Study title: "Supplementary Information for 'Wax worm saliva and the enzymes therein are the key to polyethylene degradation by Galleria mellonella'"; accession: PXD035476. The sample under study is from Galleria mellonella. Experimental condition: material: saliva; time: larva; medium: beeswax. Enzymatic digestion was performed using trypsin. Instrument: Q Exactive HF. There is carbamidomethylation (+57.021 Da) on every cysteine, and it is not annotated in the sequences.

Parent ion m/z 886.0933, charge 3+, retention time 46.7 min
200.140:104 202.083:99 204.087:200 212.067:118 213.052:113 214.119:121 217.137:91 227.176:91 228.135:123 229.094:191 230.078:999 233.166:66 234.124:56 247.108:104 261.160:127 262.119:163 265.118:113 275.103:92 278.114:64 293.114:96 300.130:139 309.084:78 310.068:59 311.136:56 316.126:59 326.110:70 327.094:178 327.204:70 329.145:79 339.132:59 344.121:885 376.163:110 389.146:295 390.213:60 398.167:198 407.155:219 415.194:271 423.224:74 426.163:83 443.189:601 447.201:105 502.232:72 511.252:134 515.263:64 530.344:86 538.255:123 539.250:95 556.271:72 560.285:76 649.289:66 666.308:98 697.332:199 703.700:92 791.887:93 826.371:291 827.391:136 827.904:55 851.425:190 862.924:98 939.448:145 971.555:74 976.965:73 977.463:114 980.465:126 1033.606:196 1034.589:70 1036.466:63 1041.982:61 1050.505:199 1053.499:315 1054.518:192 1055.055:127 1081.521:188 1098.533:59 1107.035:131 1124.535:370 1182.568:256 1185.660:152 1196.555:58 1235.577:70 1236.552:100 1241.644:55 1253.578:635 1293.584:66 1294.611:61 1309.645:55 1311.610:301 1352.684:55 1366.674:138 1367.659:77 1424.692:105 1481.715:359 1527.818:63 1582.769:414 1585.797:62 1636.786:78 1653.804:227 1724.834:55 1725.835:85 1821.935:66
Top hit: none found